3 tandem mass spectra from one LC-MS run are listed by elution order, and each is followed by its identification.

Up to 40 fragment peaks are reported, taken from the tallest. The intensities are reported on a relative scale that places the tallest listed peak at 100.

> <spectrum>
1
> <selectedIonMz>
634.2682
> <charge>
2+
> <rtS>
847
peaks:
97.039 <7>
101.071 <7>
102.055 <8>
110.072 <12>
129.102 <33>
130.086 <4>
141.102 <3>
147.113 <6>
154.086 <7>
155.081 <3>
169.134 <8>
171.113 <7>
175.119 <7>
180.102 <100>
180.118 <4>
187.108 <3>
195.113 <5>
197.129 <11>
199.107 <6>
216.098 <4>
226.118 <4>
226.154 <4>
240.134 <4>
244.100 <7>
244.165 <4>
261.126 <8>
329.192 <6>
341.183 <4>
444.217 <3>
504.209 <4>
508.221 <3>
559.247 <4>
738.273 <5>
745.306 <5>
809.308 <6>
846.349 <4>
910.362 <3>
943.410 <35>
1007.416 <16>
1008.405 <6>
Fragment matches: 175.119 = y1 +R | 508.221 = y4 +DM(+15.99)A | 738.273 = y6 +DD | 809.308 = y7 +A | 910.362 = y8 +T | 1007.416 = y9 +P | 504.209 = y9++ | 261.126 = b2 +LM(+15.99) | 329.192 = y3-CH4SO | 444.217 = y4-CH4SO | 559.247 = y5-CH4SO | 943.410 = y9-CH4SO | 197.129 = b2-CH4SO
Match: LM(+15.99)PTADDDM(+15.99)AR
Match confidence: very likely
Molecular formula: C49H82N14O21S2; Matched intensity: 29%; Protein match: Ubiquitin carboxyl-terminal hydrolase 24 (USP24, Q9UPU5); Organism: Homo sapiens

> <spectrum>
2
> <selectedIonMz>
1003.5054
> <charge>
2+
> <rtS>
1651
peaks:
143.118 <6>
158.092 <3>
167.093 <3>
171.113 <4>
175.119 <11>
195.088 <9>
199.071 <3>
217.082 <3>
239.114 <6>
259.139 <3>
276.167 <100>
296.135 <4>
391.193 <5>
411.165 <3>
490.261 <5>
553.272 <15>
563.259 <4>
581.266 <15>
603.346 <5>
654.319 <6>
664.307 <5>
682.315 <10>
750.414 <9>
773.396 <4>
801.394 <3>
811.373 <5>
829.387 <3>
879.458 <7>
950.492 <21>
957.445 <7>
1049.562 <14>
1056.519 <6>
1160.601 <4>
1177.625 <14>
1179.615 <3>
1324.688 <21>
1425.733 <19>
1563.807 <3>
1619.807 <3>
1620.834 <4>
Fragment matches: 175.119 = y1 +R | 276.167 = y2 +T | 391.193 = y3 +D | 490.261 = y4 +V | 603.346 = y5 +I | 750.414 = y6 +F | 879.458 = y7 +E | 950.492 = y8 +A | 1049.562 = y9 +V | 1177.625 = y10 +Q | 1324.688 = y11 +F | 1425.733 = y12 +T | 1619.807 = y14 +GH | 171.113 = b2 +GL | 581.266 = b6 | 682.315 = b7 +T | 829.387 = b8 +F | 957.445 = b9 +Q | 1056.519 = b10 +V | 158.092 = y1-NH3 | 259.139 = y2-NH3 | 1160.601 = y10-NH3 | 773.396 = y13-NH3++ | 563.259 = b6-H2O | 664.307 = b7-H2O | 811.373 = b8-H2O | 143.118 = a2 | 553.272 = a6 | 654.319 = a7 | 801.394 = a8 | 167.093 = int. GH-CO | 195.088 = int. GH | 199.071 = int. SE-H2O | 217.082 = int. SE | 239.114 = int. HT | 296.135 = int. GHT | 411.165 = int. SEGH
Match: GLSEGHTFQVAEFIVDTR
Match confidence: near certain
Molecular formula: C89H136N24O29; Matched intensity: 97%; Protein match: Filamin-C (FLNC, Q14315); Organism: Homo sapiens

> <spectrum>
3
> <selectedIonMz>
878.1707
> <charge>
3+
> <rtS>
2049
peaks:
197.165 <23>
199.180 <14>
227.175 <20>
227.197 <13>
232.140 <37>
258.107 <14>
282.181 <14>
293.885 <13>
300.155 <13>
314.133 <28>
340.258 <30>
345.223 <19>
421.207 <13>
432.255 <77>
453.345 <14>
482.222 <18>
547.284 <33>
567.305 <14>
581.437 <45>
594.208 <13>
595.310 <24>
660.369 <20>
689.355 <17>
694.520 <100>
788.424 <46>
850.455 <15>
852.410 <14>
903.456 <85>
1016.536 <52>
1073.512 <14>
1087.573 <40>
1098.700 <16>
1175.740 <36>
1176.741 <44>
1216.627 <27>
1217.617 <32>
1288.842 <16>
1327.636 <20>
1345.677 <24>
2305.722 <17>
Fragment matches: 232.140 = y2 +GR | 345.223 = y3 +L | 432.255 = y4 +S | 547.284 = y5 +D | 660.369 = y6 +L | 788.424 = y7 +Q | 903.456 = y8 +D | 1016.536 = y9 +L | 1087.573 = y10 +A | 1216.627 = y11 +E | 581.437 = b5 | 694.520 = b6 +I | 1175.740 = b11 | 1288.842 = b12 +I | 1327.636 = y12-NH3 | 199.180 = int. LL-CO | 227.175 = int. LL | 258.107 = int. QE | 282.181 = int. PAI | 300.155 = int. ALD | 314.133 = int. PTD | 340.258 = int. LLL | 453.345 = int. LLLL | 482.222 = int. PTDPA | 595.310 = int. PTDPAI | 1176.741 = b11 13C
Match: KLLLLIPTDPAIQEALDQLDSLGR
Match confidence: near certain
Molecular formula: C118H202N30O37; Matched intensity: 79%; Protein match: Ubiquitin carboxyl-terminal hydrolase 24 (USP24, Q9UPU5); Organism: Homo sapiens

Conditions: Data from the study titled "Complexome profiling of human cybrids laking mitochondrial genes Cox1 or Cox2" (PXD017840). Material from Homo sapiens was analysed. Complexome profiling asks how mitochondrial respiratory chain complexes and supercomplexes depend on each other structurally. Conditions of this sample: run type: fraction series; strain: 143B osteosarcoma-derived cybrid; genotype: lacking mitochondrial MT-CO1 (Cox1); extract: blue-native gel slice, in-gel tryptic digest; fraction: 31. For digestion, trypsin was used. How were the spectra acquired? On Q Exactive, using HCD.